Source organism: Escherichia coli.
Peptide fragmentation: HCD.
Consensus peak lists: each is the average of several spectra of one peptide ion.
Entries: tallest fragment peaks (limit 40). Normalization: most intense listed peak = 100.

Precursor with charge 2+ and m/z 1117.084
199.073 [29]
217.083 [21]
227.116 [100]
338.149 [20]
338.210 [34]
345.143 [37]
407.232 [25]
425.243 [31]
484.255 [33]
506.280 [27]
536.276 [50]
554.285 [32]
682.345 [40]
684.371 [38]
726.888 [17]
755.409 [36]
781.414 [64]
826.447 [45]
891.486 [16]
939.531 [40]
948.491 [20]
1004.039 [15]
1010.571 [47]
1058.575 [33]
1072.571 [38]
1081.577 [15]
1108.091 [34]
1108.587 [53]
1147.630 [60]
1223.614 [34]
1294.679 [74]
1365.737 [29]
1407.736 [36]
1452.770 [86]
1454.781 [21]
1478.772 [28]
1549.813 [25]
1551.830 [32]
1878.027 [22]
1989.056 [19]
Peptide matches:
- Q(-17.03)LLSEQVSAFHALAASLKEHA [99%]
Share of listed intensity explained: 87%
Cleavages seen: 16 of 20
Residues whose order the peaks leave open: Q1-L3, A9-F10, S16-L17
Explained peaks: [(199.073, "internal SE-H2O"), (217.083, "internal SE"), (227.116, "y(2)"), (338.149, "y(3)-H2O"), (338.210, "b(3)"), (345.143, "internal SEQ"), (407.232, "b(4)-H2O"), (425.243, "b(4)"), (484.255, "y(4)"), (536.276, "b(5)-H2O"), (554.285, "b(5)"), (682.345, "b(6)"), (684.371, "y(6)"), (726.888, "y(14)^2"), (755.409, "y(7)"), (781.414, "b(7)"), (826.447, "y(8)"), (939.531, "y(9)"), (948.491, "y(18)^2"), (1004.039, "b(19)^2"), (1010.571, "y(10)"), (1072.571, "b(20)^2"), (1108.091, "p-H2O^2"), (1108.587, "p-NH3^2"), (1147.630, "y(11)"), (1223.614, "b(11)"), (1365.737, "y(13)"), (1407.736, "b(13)"), (1452.770, "y(14)"), (1478.772, "b(14)"), (1549.813, "b(15)"), (1551.830, "y(15)"), (1878.027, "b(18)"), (1989.056, "b(19)-H2O")]